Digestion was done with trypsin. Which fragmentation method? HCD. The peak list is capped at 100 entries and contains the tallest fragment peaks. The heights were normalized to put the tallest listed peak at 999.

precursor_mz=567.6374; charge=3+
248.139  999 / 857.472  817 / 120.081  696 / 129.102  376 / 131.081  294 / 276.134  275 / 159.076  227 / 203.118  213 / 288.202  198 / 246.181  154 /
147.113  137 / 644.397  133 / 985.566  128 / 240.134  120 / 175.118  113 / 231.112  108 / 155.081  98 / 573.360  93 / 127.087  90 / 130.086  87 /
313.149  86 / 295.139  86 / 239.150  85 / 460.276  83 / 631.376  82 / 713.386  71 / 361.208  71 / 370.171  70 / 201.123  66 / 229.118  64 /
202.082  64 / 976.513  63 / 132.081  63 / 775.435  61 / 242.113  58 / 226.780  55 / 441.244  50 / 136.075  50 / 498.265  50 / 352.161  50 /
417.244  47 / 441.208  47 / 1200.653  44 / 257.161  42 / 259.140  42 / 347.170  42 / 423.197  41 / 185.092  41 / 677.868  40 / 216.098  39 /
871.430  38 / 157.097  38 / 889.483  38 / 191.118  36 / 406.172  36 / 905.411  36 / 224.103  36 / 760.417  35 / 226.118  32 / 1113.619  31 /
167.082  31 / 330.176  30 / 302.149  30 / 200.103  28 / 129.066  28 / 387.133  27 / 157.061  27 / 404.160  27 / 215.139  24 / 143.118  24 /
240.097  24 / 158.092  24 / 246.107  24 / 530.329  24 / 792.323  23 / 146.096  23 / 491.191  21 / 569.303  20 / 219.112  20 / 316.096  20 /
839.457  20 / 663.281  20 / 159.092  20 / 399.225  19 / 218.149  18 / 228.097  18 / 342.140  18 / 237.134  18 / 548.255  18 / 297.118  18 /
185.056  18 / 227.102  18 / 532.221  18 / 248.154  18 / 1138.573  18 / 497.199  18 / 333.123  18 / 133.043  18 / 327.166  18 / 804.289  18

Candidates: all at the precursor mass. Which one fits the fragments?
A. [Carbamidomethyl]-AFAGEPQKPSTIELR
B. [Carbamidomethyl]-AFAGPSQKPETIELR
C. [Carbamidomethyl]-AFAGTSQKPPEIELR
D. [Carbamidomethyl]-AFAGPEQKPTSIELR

B, that is, [Carbamidomethyl]-AFAGPSQKPETIELR. Matches (b and y ions) = 10 for A, 15 for B, 9 for C and 10 for D.

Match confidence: probable, 85%
Labelled peaks:
120.081 Imm-F
127.087 int. GP-CO
129.066 b1
155.081 int. GP
157.097 int. PS-CO
158.092 y1-NH3
167.082 int. PS-H2O
175.118 y1
185.092 int. PS
191.118 int. FA-CO
215.139 int. TI
216.098 int. SQ
219.112 int. FA
224.103 int. GPS-H2O
226.118 int. AGP
227.102 int. PE
242.113 int. GPS
248.139 a2
257.161 int. QK
276.134 b2
288.202 y2
295.139 int. PSQ-H2O
313.149 int. PSQ
347.170 b3
370.171 int. GPSQ
417.244 y3
441.244 int. PSQK
530.329 y4
631.376 y5
677.868 y12²⁺
713.386 y13²⁺
760.417 y6
839.457 y7-H2O
857.472 y7
985.566 y8
1113.619 y9
1200.653 y10